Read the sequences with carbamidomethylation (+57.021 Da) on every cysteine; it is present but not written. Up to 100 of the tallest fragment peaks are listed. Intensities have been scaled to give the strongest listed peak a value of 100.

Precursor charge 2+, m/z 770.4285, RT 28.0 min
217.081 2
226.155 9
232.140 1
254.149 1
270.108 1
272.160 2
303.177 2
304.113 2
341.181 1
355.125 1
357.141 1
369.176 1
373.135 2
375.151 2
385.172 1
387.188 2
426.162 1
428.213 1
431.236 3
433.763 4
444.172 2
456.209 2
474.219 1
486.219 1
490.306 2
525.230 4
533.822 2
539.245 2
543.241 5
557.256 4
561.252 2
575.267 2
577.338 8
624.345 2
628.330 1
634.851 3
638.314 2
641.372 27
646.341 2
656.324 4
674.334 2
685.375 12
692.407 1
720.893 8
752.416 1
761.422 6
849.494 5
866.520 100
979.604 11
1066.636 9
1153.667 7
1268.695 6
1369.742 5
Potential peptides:
#1 VATDSSLPKPIQQR, very strong
Chemical formula: C66H114N20O22; Share of listed intensity explained: 90%; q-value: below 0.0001; Taxon: Chaetomium thermophilum
Identified fragments: 866.520 -> y7, 641.372 -> y5, 685.375 -> y12^2+, 979.604 -> y8, 1066.636 -> y9, 226.155 -> int PK, 577.338 -> y10^2+, 720.893 -> y13^2+, 1153.667 -> y10, 761.422 -> p-H2O^2+, 1268.695 -> y11, 849.494 -> y7-NH3, 543.241 -> b6-H2O, 1369.742 -> y12, 433.763 -> y7^2+, 656.324 -> b7-H2O, 431.236 -> y3, 634.851 -> y11^2+, 533.822 -> y9^2+, 272.160 -> b3, 387.188 -> b4, 624.345 -> y5-NH3, 561.252 -> b6, 304.113 -> int TDS, 490.306 -> y8^2+, 456.209 -> b5-H2O, 674.334 -> b7, 217.081 -> int TD, 646.341 -> a7, 303.177 -> y2, 375.151 -> int ATDS, 474.219 -> b5, 692.407 -> int PKPIQQ, 369.176 -> b4-H2O, 254.149 -> b3-H2O

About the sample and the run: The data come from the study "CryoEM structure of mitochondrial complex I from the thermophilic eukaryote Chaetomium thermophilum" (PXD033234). The sample under study is from Thermochaetoides thermophila. Conditions of this sample: material: purified mitochondrial complex I. The enzyme used for digestion was trypsin. Run on Orbitrap Fusion Lumos, fragmented with HCD.